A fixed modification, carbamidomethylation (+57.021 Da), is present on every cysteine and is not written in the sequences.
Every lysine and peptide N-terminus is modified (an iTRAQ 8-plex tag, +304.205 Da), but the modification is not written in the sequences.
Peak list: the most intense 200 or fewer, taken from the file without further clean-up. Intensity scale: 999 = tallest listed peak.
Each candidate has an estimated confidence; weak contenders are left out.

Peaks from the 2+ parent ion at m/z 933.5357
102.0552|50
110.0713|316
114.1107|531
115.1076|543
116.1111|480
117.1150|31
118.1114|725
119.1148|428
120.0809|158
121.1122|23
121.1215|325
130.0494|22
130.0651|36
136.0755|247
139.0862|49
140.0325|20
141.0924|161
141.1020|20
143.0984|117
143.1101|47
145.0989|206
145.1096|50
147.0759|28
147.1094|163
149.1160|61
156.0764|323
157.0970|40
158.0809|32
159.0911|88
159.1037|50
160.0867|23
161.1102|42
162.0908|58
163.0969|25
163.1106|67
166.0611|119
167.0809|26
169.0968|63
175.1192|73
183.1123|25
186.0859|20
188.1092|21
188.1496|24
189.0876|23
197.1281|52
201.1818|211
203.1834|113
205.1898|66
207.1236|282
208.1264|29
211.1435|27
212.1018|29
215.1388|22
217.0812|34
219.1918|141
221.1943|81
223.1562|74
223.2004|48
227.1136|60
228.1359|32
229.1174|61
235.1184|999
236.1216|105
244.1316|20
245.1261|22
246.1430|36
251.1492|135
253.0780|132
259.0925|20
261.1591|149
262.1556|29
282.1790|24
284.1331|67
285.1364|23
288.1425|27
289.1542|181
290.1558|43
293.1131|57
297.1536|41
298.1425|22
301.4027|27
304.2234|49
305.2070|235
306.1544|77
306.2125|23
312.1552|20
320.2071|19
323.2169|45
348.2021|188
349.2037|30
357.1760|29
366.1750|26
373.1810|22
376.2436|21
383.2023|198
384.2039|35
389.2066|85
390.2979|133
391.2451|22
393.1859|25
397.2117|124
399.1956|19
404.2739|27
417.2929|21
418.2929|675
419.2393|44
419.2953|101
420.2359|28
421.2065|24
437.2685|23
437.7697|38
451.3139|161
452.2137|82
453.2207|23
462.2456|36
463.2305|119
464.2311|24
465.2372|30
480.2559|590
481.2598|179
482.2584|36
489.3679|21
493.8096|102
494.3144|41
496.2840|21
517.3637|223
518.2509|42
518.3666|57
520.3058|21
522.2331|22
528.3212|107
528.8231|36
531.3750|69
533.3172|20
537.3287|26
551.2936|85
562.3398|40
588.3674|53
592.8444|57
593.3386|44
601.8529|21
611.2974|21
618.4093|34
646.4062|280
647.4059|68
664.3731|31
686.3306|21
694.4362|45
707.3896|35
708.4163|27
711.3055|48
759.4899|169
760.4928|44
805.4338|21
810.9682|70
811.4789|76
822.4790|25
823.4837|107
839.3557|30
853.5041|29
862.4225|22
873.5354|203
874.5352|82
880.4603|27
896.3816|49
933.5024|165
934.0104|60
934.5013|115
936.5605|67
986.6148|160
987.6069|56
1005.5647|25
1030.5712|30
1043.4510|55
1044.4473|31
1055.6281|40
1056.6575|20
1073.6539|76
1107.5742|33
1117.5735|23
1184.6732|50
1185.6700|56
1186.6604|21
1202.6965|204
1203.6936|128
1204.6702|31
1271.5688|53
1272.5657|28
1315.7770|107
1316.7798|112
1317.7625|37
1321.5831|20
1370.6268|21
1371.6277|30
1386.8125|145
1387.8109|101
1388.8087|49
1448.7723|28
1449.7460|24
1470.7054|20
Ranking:
1) IVEINLSELAPHIN - 99%
Formula: C77[13C]7H140N21[15N]O25 | Calculated mass: 1865.0565 Da | Precursor error: +0.2 ppm | Share of listed intensity explained: 49% | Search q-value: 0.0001 | From protein: aconitate hydratase (C7M84_009136, A0A423UAG5) | Organism: Penaeus vannamei | Precursor neutral mass: 1865.057 Da | Specificity: one end was not made by the enzyme
Peak labels: immonium E (102.0552), immonium H (110.0713), tag reporter (114.1107), tag reporter (115.1076), tag reporter (116.1111), tag reporter (117.1150), tag reporter (118.1114), tag reporter (119.1148), tag reporter (121.1122), tag reporter (121.1215), y2-H2O (228.1359), y2-NH3 (229.1174), y2 (246.1430), LAP internal (282.1790), APH internal (306.1544), PHI internal (348.2021), PHI internal isotope (349.2037), EIN internal (357.1760), y3-NH3 (366.1750), y3 (383.2023), y3 isotope (384.2039), a1 (390.2979), y7^2+ (397.2117), b1 (418.2929), LAPH internal (419.2393), b1 isotope (419.2953), y4-H2O (462.2456), y4-NH3 (463.2305), y4-NH3 isotope (464.2311), y4 (480.2559), y4 isotope (481.2598), y4 2nd isotope (482.2584), a2 (489.3679), b2 (517.3637), b2 isotope (518.3666), y5 (551.2936), a3 (618.4093), b3 (646.4062), b3 isotope (647.4059), y6 (664.3731), b4 (759.4899), b4 isotope (760.4928), b12^2+ (810.9682), b5 (873.5354), b5 isotope (874.5352), y8 (880.4603), b6 (986.6148), b7-H2O (1055.6281), b7 (1073.6539), y10 (1107.5742), b8-H2O (1184.6732), b8-NH3 (1185.6700), b8 (1202.6965), b8 isotope (1203.6936), b9 (1315.7770), b9 isotope (1316.7798), b10 (1386.8125), b10 isotope (1387.8109), b10 2nd isotope (1388.8087), y13 (1448.7723)

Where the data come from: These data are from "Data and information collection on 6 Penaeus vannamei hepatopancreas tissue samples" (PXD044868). The sample derives from Penaeus vannamei. The sample: material: hepatopancreas; treatment: white spot syndrome virus infection; time: 12 h post infection. Proteolysis: trypsin. Spectra were acquired on Q Exactive HF.